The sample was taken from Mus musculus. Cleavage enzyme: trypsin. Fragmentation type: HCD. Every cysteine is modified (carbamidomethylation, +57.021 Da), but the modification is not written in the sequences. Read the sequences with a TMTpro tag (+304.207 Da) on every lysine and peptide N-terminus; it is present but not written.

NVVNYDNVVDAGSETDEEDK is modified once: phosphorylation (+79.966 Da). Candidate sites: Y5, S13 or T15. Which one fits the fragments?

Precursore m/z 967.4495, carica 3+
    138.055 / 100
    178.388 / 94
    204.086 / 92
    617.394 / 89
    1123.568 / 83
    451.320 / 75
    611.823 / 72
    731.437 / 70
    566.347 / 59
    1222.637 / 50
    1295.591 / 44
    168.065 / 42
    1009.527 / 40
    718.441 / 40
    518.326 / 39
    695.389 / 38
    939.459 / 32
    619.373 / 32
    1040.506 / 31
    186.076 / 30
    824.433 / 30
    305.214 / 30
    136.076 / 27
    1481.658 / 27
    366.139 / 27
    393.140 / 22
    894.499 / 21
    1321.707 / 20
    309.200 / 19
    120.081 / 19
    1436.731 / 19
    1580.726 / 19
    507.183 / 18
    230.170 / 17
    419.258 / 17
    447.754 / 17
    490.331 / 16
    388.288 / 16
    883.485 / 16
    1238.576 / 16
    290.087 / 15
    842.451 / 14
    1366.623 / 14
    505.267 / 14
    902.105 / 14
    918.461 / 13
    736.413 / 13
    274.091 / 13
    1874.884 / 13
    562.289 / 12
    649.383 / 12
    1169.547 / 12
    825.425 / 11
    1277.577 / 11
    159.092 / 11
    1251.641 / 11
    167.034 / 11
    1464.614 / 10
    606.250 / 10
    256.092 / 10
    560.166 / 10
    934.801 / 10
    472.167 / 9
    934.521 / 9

There is a fit between y6 at 1040.506 and y7 at 1169.547 and S13, and none between y6 at 1040.506 and y7 at 1169.547 and T15. A modification at S13 accounts for b6 at 1009.527, b7 at 1123.568 and b8 at 1222.637, whereas one at Y5 does not. Answer: S13 (NVVNYDNVVDAGS[+79.9663]ETDEEDK).

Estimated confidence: 98%
Ions assigned:
imm Y: 136.08
cleaved tag: 305.21
int NYD: 393.14
b1: 419.26
y1: 451.32
a2: 490.33
int NYDN: 507.18
b2: 518.33
y2: 566.35
b3: 617.39
y3: 695.39
b4: 731.44
y4: 824.43
y4 isotope: 825.43
b5: 894.50
y5: 939.46
b6: 1009.53
y6: 1040.51
b7: 1123.57
y7: 1169.55
b8: 1222.64
y8-H3PO4: 1238.58
y9-H3PO4: 1295.59
b9: 1321.71
y10-H3PO4: 1366.62
b10: 1436.73
y10: 1464.61
y11-H3PO4: 1481.66
y12-H3PO4: 1580.73